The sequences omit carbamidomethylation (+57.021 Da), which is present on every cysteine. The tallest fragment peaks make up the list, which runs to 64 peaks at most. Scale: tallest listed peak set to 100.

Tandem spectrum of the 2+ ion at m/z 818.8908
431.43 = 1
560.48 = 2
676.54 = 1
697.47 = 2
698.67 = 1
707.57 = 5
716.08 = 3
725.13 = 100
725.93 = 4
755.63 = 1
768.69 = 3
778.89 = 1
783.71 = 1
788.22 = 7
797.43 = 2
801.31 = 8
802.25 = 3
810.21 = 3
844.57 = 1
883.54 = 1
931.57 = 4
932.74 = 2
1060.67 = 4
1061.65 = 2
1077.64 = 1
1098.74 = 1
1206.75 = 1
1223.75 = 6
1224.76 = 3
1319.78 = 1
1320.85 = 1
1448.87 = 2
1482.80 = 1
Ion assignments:
- y3, 431.43
- y4, 560.48
- y5, 697.47
- y7, 931.57
- y9, 1223.75
- y11^2, 725.13
- y12^2, 768.69
- b9, 1077.64
- b12, 1482.80
- y11-H2O^2, 716.08
- prec-H2O^2, 810.21
- y7 13C, 932.74
- y9 13C, 1224.76
Matches:
1) TSPQYESFHELYK(+8)	near certain
Modified residues: a heavy SILAC label on K13
Elemental formula: C69[13C]6H105N15[15N]2O24
Calculated monoisotopic mass: 1635.7660 Da
Matched intensity: 73%
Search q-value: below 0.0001
From protein: Transcription termination factor Rho (rho, A0A0H3KHZ8)
Protein positions: 7-19
Organism: Staphylococcus aureus
Residues whose order the peaks leave open: P3-Q4, Y5-E6, S7-F8, L11-Y12

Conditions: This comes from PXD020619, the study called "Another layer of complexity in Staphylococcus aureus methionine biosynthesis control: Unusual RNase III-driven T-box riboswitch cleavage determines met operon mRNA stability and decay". The sample originates from Staphylococcus aureus subsp. aureus str. Newman. Protein cleavage by trypsin. The technique used to fragment the peptides was CID. Fragment m/z values are accurate only to about 0.5.